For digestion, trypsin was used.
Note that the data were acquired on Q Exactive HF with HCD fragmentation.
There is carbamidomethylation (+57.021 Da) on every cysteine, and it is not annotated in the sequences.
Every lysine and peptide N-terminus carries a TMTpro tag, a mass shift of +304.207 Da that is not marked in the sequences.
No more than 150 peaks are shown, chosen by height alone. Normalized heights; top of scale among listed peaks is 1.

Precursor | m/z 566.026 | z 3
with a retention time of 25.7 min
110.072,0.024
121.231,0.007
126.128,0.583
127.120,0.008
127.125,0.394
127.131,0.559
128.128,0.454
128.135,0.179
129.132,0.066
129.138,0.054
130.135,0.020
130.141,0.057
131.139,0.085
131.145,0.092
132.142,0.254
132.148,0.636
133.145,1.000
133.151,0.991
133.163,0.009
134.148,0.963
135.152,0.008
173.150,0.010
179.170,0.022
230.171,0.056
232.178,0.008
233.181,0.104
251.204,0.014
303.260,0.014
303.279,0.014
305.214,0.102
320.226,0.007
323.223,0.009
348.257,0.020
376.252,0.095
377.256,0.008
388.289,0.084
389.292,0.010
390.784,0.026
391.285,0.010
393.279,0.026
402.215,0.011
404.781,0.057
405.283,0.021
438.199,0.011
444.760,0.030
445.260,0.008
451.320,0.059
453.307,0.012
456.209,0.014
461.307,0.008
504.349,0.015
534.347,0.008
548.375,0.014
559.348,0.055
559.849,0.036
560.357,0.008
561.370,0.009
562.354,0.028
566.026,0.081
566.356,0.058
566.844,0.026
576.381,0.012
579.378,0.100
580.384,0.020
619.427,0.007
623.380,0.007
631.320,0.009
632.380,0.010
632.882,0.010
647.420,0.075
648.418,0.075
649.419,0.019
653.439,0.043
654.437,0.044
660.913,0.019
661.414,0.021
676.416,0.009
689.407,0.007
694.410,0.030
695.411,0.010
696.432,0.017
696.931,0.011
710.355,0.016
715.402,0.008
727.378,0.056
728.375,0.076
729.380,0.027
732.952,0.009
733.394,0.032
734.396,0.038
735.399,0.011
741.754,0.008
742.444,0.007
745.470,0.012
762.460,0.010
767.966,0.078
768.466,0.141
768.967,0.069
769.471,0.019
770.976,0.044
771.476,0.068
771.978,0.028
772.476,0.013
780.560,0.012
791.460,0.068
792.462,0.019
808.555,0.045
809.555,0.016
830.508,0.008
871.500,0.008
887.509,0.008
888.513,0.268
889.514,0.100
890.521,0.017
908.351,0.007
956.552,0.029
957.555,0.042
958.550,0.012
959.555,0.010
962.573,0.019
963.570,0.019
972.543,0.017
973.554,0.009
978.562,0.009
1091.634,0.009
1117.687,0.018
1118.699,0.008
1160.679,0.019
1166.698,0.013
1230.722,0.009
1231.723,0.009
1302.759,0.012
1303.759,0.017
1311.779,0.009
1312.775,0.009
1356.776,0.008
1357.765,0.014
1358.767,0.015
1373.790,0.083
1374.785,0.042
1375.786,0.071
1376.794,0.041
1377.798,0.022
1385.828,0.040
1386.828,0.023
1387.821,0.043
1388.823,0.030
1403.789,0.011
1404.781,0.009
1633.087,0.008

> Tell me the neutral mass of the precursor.
The value is 1695.056 Da, the product of (m/z − 1.00728) and 3.

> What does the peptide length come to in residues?
Length: 7 residues.

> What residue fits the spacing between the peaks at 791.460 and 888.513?
A residue mass of 97.053, that of proline (P), matches the observed gap of 97.053.

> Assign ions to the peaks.
126.128 → reporter ion
127.120 → reporter ion
127.125 → reporter ion
127.131 → reporter ion
128.128 → reporter ion
128.135 → reporter ion
129.132 → reporter ion
129.138 → reporter ion
130.135 → reporter ion
130.141 → reporter ion
131.139 → reporter ion
131.145 → reporter ion
132.142 → reporter ion
132.148 → reporter ion
133.145 → reporter ion
133.151 → reporter ion
134.148 → reporter ion
135.152 → reporter ion
305.214 → tag ion
348.257 → a1
376.252 → b1
377.256 → b1 isotope
404.781 → b2(2+)
405.283 → b2(2+) isotope
438.199 → PPDQ internal
444.760 → y5(2+)
445.260 → y5(2+) isotope
451.320 → y1
453.307 → b3(2+)
559.348 → b5(2+)
559.849 → b5(2+) isotope
561.370 → y2-H2O
562.354 → y2-NH3
566.026 → parent(3+)
566.356 → parent(3+) isotope
579.378 → y2
580.384 → y2 isotope
623.380 → b6(2+)
660.913 → y6(2+)
661.414 → y6(2+) isotope
694.410 → y3
695.411 → y3 isotope
742.444 → KPPD internal
780.560 → a2
791.460 → y4
792.462 → y4 isotope
808.555 → b2
809.555 → b2 isotope
888.513 → y5
889.514 → y5 isotope
890.521 → y5 2nd isotope
1117.687 → b5
1118.699 → b5 isotope

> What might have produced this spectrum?
AKPPDQK
Conf.: firm

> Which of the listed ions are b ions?
b1, b2, b3, b5 and b6.